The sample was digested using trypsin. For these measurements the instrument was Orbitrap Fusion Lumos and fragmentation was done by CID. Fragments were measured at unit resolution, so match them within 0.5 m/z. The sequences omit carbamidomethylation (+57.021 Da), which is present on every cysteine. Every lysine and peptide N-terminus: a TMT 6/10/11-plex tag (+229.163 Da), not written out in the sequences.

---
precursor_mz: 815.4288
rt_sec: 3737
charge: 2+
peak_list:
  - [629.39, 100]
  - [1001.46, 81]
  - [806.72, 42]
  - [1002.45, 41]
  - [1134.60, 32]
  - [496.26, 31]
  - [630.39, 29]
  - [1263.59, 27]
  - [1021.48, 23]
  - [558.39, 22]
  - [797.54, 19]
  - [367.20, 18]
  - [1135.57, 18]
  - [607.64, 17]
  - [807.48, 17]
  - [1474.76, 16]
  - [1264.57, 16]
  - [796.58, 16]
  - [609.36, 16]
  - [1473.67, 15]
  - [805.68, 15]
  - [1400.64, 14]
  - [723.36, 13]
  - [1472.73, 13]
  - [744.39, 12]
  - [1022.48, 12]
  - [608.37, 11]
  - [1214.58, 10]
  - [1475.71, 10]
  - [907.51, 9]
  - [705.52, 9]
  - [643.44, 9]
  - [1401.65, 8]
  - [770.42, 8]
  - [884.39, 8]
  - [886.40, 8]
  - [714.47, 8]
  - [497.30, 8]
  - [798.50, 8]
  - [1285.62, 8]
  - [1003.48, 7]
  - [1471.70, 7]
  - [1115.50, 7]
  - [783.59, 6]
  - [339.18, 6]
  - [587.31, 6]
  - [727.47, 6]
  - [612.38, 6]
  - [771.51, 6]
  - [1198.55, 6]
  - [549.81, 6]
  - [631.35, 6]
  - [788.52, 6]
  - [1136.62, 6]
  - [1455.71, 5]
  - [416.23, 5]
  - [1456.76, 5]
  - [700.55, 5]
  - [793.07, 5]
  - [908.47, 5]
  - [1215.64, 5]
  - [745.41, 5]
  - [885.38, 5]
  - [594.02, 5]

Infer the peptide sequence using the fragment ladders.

Precursor m/z = 815.4288, charge = 2+, neutral mass = 1628.843 Da.

y-ion series, C-terminus onward, starting at 19.018 (water plus a proton):
y(n) 416.23: +397.21 = a gap, not read here
y(n) 629.39: +213.16 = perhaps G + R, or N + V (order unknown)
y(n) 744.39: +115.00 = D
y(n) 907.51: +163.12 = Y
y(n) 1021.48: +113.97 = N
y(n) 1134.60: +113.12 = L/I
y(n) 1263.59: +128.99 = E
What is left from the last y ion to MH+: 366.26 = H with the terminal +229.16

b ions read from the N-terminal end; the starting point is a proton (1.007):
b1 367.20: +366.19 = H with the terminal +229.16
b2 496.26: +129.06 = E
b3 609.36: +113.10 = L/I
b4 723.36: +114.00 = N
b5 886.40: +163.04 = Y
b6 1001.46: +115.06 = D
b7 1115.50: +114.04 = N
b8 1214.58: +99.08 = V
b9 1285.62: +71.04 = A
b11 1455.71: +170.09 = perhaps A + V, or G + L/I (order unknown)
Last b ion to whole peptide (MH+, less water): 156.13 = R

Result: HELNYDNVA[gap 170.09]R, incomplete where a mass is shown. L is written for L/I.

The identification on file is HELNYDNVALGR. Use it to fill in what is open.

170.09 = LG (calculated 170.106)
Its calculated mass is 1628.847 Da, and the precursor gives 1628.843.

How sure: secure
Labelled peaks:
  629.39 y_6
  1001.46 b_6
  806.72 p-18^2+
  1002.45 b_6 M+1
  1134.60 y_10
  496.26 b_2
  630.39 y_6 M+1
  1263.59 y_11
  1021.48 y_9
  558.39 b_7^2+
  367.20 b_1
  1135.57 y_10 M+1
  1264.57 y_11 M+1
  609.36 b_3
  723.36 b_4
  744.39 y_7
  1022.48 y_9 M+1
  1214.58 b_8
  907.51 y_8
  643.44 b_9^2+
  886.40 b_5
  1285.62 b_9
  1115.50 b_7
  339.18 a_1
  727.47 y_7-17
  612.38 y_6-17
  1455.71 b_11
  416.23 y_4
  1456.76 b_11 M+1
  908.47 y_8 M+1
  1215.64 b_8 M+1
  745.41 y_7 M+1